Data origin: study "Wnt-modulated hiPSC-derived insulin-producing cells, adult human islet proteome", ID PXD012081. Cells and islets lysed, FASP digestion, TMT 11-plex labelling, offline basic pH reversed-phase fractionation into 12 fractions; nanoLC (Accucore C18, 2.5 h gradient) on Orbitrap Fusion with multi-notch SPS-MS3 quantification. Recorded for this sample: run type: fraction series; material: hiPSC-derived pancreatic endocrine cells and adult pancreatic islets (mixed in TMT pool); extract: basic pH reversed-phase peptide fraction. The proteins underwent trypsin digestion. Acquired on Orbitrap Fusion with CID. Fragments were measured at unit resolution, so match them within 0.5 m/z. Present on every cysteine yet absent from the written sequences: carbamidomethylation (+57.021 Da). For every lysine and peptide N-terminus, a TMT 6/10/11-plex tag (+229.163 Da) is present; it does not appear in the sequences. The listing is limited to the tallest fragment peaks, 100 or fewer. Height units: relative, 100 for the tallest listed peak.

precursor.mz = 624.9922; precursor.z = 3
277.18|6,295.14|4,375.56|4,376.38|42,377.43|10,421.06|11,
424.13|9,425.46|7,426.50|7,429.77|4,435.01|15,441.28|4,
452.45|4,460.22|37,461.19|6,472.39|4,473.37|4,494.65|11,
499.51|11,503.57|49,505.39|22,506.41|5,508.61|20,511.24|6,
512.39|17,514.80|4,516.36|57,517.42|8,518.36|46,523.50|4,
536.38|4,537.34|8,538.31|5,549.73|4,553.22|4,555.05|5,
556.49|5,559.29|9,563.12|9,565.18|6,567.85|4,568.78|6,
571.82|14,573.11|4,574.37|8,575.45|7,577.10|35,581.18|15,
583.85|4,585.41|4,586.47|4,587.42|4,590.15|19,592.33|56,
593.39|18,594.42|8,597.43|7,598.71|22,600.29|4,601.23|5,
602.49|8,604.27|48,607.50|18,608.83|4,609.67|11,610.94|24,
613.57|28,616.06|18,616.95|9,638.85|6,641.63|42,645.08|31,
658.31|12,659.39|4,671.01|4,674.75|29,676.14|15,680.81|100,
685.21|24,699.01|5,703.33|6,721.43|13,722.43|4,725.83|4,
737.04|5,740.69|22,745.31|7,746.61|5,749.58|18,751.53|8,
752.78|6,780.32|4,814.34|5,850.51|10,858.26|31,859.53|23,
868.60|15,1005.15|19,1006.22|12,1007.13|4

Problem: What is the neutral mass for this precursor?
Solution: 1871.955 Da, i.e. (m/z − 1.00728) × 3.

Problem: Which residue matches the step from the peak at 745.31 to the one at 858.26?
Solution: Observed difference: 112.95. Matching residue: leucine or isoleucine (L/I). Residue mass: 113.08.

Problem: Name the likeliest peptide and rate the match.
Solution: QNWSIM(ox)FESEK
Posterior probability: 0.99

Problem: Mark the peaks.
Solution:
376.38	y(1) +K
505.39	y(2) +E
592.33	y(3) +S
721.43	y(4) +E
868.60	y(5) +F
435.01	y(5) 2+
508.61	y(6) 2+ +M(ox)
472.39	b(2) +QN
658.31	b(3) +W
745.31	b(4) +S
858.26	b(5) +I
503.57	b(6) 2+ +M(ox)
577.10	b(7) 2+ +F
641.63	b(8) 2+ +E
574.37	y(3)-H2O
749.58	b(10) 2+ or y(10)-H2O 2+
377.43	y(1) M+1
506.41	y(2) M+1
593.39	y(3) M+1
659.39	b(3) M+1
722.43	y(4) M+1

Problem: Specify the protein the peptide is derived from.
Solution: FK506-binding protein 15 (FKBP15, Q5T1M5), residues 148 to 158.

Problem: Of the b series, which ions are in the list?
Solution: b2, b3, b4, b5, b6, b7 and b8.